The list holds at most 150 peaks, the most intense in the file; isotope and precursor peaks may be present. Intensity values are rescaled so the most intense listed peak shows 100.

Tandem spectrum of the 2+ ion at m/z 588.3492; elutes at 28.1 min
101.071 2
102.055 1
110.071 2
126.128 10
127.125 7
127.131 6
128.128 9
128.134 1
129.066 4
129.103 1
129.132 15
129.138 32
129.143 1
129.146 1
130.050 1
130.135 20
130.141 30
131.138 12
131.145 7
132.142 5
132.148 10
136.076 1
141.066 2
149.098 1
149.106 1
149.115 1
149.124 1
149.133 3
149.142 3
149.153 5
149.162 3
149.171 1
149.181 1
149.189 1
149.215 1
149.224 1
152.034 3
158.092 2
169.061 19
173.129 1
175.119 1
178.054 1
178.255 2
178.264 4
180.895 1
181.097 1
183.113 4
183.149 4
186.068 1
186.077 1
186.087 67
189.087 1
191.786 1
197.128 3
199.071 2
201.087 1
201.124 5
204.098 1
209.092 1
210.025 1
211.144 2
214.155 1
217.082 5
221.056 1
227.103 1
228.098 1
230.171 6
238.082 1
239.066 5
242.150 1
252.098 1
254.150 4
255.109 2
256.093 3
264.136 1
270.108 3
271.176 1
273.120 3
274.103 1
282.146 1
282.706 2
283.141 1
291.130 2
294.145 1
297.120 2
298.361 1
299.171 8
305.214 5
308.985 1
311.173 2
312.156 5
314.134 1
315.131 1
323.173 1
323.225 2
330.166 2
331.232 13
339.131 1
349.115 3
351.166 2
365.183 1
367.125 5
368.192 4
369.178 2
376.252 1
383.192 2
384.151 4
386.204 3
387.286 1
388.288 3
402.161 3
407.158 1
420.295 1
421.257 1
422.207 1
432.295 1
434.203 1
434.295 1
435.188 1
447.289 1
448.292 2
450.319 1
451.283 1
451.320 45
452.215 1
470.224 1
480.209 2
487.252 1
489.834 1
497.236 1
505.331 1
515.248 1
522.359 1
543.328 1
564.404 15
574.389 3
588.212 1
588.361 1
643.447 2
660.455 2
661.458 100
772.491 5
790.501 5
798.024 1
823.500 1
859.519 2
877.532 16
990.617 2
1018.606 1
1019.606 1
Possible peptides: {"GQISEPLK(tmtpro)": "99%"}
Mods: a TMTpro tag on K8 | Molecular formula: C46[13C]7H91N11[15N]2O16 | Precursor error: -3.7 ppm | Explained intensity: 76% | Cleavages seen: 6 of 7 | Organism: Mus musculus | Stretches of unproven order: G1-Q2
Peak labels:
- 451.320: y1
- 564.404: y2
- 661.458: y3
- 790.501: y4
- 877.532: y5
- 990.617: y6
- 186.087: b2
- 299.171: b3
- 386.204: b4
- 515.248: b5
- 434.295: y1-NH3
- 643.447: y3-H2O
- 772.491: y4-H2O
- 859.519: y5-H2O
- 169.061: b2-NH3
- 282.146: b3-NH3
- 368.192: b4-H2O
- 369.178: b4-NH3
- 497.236: b5-H2O
- 158.092: a2
- 271.176: a3
- 487.252: a5
- 173.129: internal IS-CO
- 183.113: internal IS-H2O
- 183.149: internal PL-CO
- 189.087: internal SE-CO
- 199.071: internal SE-H2O
- 201.124: internal IS
- 209.092: internal EP-H2O
- 211.144: internal PL
- 214.155: internal QI-CO
- 217.082: internal SE
- 227.103: internal EP
- 242.150: internal QI
- 312.156: internal ISE-H2O
- 314.134: internal SEP
- 330.166: internal ISE
- 101.071: imm Q
- 102.055: imm E
- 305.214: whole tag
- 126.128: tag reporter
- 127.125: tag reporter
- 127.131: tag reporter
- 128.128: tag reporter
- 128.134: tag reporter
- 129.132: tag reporter
- 129.138: tag reporter
- 129.143: tag reporter
- 129.146: tag reporter
- 130.135: tag reporter
- 130.141: tag reporter
- 131.138: tag reporter
- 131.145: tag reporter
- 132.142: tag reporter
- 132.148: tag reporter

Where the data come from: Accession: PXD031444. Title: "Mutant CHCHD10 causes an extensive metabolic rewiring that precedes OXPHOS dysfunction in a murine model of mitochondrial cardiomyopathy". Biological source: Mus musculus. Proteins were cut into peptides with trypsin. Run on Orbitrap Fusion Lumos, fragmented with HCD.